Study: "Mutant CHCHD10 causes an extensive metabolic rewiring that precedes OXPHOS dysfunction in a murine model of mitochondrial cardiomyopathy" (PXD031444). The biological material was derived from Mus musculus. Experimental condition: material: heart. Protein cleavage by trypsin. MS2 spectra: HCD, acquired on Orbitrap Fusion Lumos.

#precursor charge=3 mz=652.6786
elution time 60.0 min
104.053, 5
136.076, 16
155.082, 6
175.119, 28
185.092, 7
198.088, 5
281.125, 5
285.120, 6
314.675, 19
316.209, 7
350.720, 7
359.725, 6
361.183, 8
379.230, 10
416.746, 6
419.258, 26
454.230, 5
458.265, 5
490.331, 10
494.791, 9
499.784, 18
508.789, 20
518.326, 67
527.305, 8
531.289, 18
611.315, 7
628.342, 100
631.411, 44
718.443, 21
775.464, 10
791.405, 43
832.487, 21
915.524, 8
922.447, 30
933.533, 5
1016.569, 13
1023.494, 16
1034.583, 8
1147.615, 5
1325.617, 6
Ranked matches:
- (+304.21)-NVLSGGTTMYPGIADR (99%)
Mods: a TMTpro tag on the N-terminus
Monoisotopic mass: 1955.0107 Da
Explained intensity: 82%
Neutral mass: 1955.014 Da
Peptide ends: one end was not made by the enzyme
Peaks accounted for:
175.12	y1 +R
361.18	y3 +AD
531.29	y5 +GI
628.34	y6 +P
314.68	y6^2
791.41	y7 +Y
922.45	y8 +M
1023.49	y9 +T
1325.62	y13
419.26	b1 +(+304.21)-N
518.33	b2 +V
631.41	b3 +L
718.44	b4 +S
775.46	b5 +G
832.49	b6 +G
933.53	b7 +T
1034.58	b8 +T
611.32	y6-17
915.52	b7-18
1016.57	b8-18
1147.62	b9-18
490.33	a2
155.08	internal-PG
454.23	internal-PGIAD
104.05	imm. M
136.08	imm. Y